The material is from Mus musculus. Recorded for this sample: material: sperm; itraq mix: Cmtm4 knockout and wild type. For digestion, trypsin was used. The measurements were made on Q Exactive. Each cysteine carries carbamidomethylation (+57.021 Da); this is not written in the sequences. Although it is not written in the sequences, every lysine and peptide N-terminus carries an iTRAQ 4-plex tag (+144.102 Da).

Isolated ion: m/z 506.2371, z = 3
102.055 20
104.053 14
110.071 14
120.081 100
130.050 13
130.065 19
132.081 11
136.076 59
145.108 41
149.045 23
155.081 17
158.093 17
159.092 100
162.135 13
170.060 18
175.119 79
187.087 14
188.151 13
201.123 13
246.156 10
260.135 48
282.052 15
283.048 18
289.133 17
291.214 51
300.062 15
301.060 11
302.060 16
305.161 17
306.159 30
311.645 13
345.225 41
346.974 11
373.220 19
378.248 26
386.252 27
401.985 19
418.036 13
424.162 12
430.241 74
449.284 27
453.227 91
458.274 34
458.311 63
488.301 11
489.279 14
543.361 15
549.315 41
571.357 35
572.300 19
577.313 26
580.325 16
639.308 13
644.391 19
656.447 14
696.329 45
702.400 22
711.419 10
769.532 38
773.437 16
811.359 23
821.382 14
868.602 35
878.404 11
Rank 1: DIGFEDGWFMR
Confidence: 99%
Also possible: -
Modified residues: only the fixed ones; Formula: C67[13C]3H97N16[15N]O19S; Monoisotopic mass: 1515.6938 Da; Error: -2.9 ppm; Neutral mass: 1515.689 Da
Annotated peaks: 175.119 (y1) | 306.159 (y2) | 453.227 (y3) | 639.308 (y4) | 696.329 (y5) | 811.359 (y6) | 260.135 (b1) | 373.220 (b2) | 430.241 (b3) | 577.313 (b4) | 821.382 (b6) | 878.404 (b7) | 158.093 (y1-NH3) | 289.133 (y2-NH3) | 311.645 (y4-NH3^2) | 345.225 (a2) | 549.315 (a4) | 102.055 (immonium E) | 104.053 (immonium M) | 120.081 (immonium F) | 159.092 (immonium W) | 145.108 (intact tag)